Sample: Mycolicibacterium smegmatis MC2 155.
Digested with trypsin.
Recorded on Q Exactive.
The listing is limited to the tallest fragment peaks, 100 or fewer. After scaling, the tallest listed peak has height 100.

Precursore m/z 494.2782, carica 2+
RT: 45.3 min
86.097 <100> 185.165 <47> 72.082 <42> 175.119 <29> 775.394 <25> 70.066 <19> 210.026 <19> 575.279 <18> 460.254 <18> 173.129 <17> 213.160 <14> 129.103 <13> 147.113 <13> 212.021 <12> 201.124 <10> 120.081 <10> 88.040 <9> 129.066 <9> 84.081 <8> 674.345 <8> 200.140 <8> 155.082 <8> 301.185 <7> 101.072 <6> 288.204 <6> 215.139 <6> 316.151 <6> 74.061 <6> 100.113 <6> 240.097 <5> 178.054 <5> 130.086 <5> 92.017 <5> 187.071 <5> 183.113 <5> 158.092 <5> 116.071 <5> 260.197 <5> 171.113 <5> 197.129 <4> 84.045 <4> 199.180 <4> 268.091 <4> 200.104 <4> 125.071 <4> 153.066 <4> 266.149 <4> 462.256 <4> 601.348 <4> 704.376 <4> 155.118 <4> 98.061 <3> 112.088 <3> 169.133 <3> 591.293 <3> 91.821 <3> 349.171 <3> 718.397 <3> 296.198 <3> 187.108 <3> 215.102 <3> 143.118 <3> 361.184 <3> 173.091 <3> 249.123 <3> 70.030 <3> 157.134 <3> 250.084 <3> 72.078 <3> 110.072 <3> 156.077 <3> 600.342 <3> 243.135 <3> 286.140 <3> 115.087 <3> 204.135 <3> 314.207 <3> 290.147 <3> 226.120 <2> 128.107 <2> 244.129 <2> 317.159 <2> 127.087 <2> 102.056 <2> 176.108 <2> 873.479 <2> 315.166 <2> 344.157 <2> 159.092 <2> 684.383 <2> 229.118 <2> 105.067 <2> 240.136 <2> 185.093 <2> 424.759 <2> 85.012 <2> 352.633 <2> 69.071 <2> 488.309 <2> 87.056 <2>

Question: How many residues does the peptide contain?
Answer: Its length is 9 residues.

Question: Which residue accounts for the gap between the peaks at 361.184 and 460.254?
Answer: A difference of 99.070 is observed; it matches valine (V), residue mass 99.068.

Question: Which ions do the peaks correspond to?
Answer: y1 +R 175.119, y2 +D 290.147, y3 +A 361.184, y4 +V 460.254, y5 +D 575.279, y6 +V 674.345, y7 +T 775.394, b2 +LV 213.160, b3 +T 314.207, y1-NH3 158.092, y3-NH3 344.157, b3-H2O 296.198, a2 185.165, int VA-CO 143.118, int VA 171.113, int VT-CO 173.129, int VT-H2O 183.113, int AD 187.071, int VD-CO 187.108, int VT 201.124, int VD 215.102, int DVA 286.140, int TVD 316.151, imm. V 72.082, imm. T 74.061, imm. L/I 86.097, imm. D 88.040, imm. R-NH3 112.088

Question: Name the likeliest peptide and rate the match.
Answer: LVTVDVADR
Reliability: 99%

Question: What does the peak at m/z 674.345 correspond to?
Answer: That peak, m/z 674.345, is y6: the last 6 residues (VDVADR), charge 1+.

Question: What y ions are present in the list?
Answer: y1, y2, y3, y4, y5, y6 and y7.

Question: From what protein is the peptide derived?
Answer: GMP synthase [glutamine-hydrolyzing] (guaA, A0QSV0), residues 275 to 283.